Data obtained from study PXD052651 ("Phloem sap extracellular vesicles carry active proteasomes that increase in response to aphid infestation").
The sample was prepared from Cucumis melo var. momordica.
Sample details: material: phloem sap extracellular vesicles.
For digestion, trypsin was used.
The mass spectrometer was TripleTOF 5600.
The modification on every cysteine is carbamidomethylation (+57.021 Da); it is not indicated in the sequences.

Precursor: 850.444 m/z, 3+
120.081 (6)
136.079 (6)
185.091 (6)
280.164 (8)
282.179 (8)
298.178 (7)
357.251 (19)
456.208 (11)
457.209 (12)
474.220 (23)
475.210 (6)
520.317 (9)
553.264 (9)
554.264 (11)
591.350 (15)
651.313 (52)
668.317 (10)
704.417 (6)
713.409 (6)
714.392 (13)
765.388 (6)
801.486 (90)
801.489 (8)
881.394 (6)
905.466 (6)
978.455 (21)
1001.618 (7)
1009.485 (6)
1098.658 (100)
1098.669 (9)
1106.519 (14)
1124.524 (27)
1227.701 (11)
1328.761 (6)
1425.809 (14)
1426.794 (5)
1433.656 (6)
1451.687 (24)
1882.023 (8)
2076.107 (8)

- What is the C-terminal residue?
  Lysine, K.

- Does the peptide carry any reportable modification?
  No modification to report.

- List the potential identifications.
  SESGLPPPPFDPTEPSIPIAYPIK (prob. 99%)

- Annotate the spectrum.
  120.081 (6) [immonium F]
136.079 (6) [none]
185.091 (6) [int PS]
280.164 (8) [int PSI-H2O]
282.179 (8) [none]
298.178 (7) [int PSI]
357.251 (19) [y(3)]
456.208 (11) [b(5)-H2O]
457.209 (12) [int PPFD]
474.220 (23) [b(5)]
475.210 (6) [none]
520.317 (9) [y(4)]
553.264 (9) [b(6)-H2O]
554.264 (11) [int PPPFD]
591.350 (15) [y(5)]
651.313 (52) [int PPPPFD]
668.317 (10) [b(7)]
704.417 (6) [none]
713.409 (6) [y(13) 2+]
714.392 (13) [none]
765.388 (6) [b(8)]
801.486 (90) [y(7)]
801.489 (8) [none]
881.394 (6) [none]
905.466 (6) [none]
978.455 (21) [none]
1001.618 (7) [y(9)]
1009.485 (6) [b(10)]
1098.658 (100) [y(10)]
1098.669 (9) [none]
1106.519 (14) [b(11)-H2O]
1124.524 (27) [b(11)]
1227.701 (11) [y(11)]
1328.761 (6) [y(12)]
1425.809 (14) [y(13)]
1426.794 (5) [none]
1433.656 (6) [b(14)-H2O]
1451.687 (24) [b(14)]
1882.023 (8) [y(17)]
2076.107 (8) [y(19)]

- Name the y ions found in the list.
  y3, y4, y5, y7, y9, y10, y11, y12, y13, y17 and y19.

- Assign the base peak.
  At m/z 1098.658 the ion is y(10), which denotes the last 10 residues (PSIPIAYPIK), charge 1+.

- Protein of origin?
  mannosyl-glycoprotein endo-beta-N-acetylglucosaminidase (E5676_scaffold529G00270, A0A5A7SX49), residues 11 to 34.

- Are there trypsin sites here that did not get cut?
  None present.